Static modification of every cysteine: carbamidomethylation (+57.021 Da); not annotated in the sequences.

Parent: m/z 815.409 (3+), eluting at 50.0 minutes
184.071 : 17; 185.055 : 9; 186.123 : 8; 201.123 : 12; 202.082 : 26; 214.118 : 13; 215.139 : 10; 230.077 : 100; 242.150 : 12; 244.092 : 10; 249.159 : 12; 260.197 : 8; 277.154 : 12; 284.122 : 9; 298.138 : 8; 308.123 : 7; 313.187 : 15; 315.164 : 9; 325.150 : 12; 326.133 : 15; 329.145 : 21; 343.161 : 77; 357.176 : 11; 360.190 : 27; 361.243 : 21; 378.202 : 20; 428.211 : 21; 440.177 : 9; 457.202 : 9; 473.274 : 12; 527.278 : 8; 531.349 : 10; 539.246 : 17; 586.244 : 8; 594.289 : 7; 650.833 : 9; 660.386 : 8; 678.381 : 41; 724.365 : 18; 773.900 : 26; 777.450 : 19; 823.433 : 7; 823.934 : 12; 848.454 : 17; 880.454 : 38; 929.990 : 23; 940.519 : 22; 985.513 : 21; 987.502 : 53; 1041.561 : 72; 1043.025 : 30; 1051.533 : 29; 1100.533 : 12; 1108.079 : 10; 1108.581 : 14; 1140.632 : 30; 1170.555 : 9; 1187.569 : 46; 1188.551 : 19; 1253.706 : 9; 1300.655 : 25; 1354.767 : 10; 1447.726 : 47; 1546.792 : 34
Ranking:
* NDLQDVNVVFLSDHGMEGITLK (0.99)
Mods: none | Chemical formula: C106H170N28O36S | Theoretical neutral mass: 2443.2053 Da | Bond coverage: 17 of 21 | Protein: Uncharacterized protein (NEZAVI_LOCUS13872, A0A9P0MW20) | Position in protein: 223-244 | Precursor neutral mass: 2443.205 Da | Order taken from the database: N1-D2, G15-M16, G18-I19, L21-K22
Fragment matches:
y2 260.197
y3 361.243
y5 531.349
y6 660.386
y8 848.454
y9 985.513
y10 1100.533
y11 1187.569
y11^2+ 594.289
y12 1300.655
y12^2+ 650.833
y13 1447.726
y13^2+ 724.365
y14 1546.792
y14^2+ 773.900
y15^2+ 823.433
y16^2+ 880.454
y17^2+ 929.990
y18^2+ 987.502
y19^2+ 1051.533
y20^2+ 1108.079
b2 230.077
b3 343.161
b5 586.244
y19-NH3^2+ 1043.025
b3-H2O 325.150
b3-NH3 326.133
a2 202.082
a3 315.164
internal VN-CO 186.123
internal LS 201.123
internal VN 214.118
internal IT 215.139
internal LQ 242.150
internal QD 244.092
internal VNV 313.187
internal DVN 329.145
internal DLQ 357.176
internal DVNV 428.211
internal QDVN 457.202
y15^2+ M+1 823.934
y20^2+ M+1 1108.581

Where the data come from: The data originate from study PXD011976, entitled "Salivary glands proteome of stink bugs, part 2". Biological source: Nezara viridula. Salivary gland proteomes of two phytophagous stink bugs, the invasive brown marmorated stink bug and the native southern green stink bug, were characterised by LC-MS/MS to compare salivary protein functions relevant to plant-insect interactions. This part of the dataset holds the southern green stink bug sample. Sample conditions: material: salivary glands; sex and stage: mature female; extract: soluble protein extract, trypsin digest. Enzyme used for proteolysis: trypsin. The data come from Q Exactive Plus.